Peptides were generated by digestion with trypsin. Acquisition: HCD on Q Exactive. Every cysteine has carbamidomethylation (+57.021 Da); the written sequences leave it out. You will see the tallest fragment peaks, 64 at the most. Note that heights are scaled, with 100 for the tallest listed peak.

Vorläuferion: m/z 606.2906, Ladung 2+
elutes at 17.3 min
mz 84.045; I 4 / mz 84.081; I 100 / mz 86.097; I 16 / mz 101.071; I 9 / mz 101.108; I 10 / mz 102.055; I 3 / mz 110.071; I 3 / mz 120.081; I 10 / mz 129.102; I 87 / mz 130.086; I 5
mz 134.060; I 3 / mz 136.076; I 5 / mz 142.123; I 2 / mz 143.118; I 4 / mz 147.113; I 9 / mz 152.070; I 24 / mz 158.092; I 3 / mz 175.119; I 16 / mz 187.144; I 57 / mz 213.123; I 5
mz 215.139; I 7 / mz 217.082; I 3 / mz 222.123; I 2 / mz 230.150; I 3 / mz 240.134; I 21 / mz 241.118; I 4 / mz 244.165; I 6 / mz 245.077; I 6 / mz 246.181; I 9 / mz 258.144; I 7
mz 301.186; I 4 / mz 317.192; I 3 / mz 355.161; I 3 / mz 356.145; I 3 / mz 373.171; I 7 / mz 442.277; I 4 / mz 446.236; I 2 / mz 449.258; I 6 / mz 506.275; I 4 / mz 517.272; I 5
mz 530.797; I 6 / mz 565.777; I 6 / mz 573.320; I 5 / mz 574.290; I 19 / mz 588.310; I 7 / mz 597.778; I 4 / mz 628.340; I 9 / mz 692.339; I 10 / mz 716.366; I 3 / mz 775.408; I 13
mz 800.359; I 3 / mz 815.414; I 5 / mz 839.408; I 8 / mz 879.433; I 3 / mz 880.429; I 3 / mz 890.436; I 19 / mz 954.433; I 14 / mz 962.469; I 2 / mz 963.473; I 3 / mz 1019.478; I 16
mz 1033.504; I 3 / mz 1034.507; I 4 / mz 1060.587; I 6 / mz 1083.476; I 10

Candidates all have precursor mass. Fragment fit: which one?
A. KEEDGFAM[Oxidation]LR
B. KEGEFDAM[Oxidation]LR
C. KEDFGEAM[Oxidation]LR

The peptide is KEDFGEAM[Oxidation]LR (C). Matched b and y ions per candidate: 5 for A, 5 for B and 8 for C.

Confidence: firm
Marked peaks: y1 +R = 175.119, y4 +AM[Oxidation]L = 506.275, y6 +GE = 692.339, y7 +F = 839.408, y8 +D = 954.433, y9 +E = 1083.476, b2 +KE = 258.144, b3 +D = 373.171, y1-17 = 158.092, y4-64 = 442.277, y6-64 = 628.340, y7-64 = 775.408, y8-64 = 890.436, y9-64 = 1019.478, b2-18 = 240.134, b2-17 = 241.118, b3-18 = 355.161, b3-17 = 356.145, a1 = 101.108, a2 = 230.150, prec-64(2+) = 574.290, prec-17(2+) = 597.778, imm. E-18 = 84.045, imm. K-17 = 84.081, imm. L/I = 86.097, imm. E = 102.055, imm. F = 120.081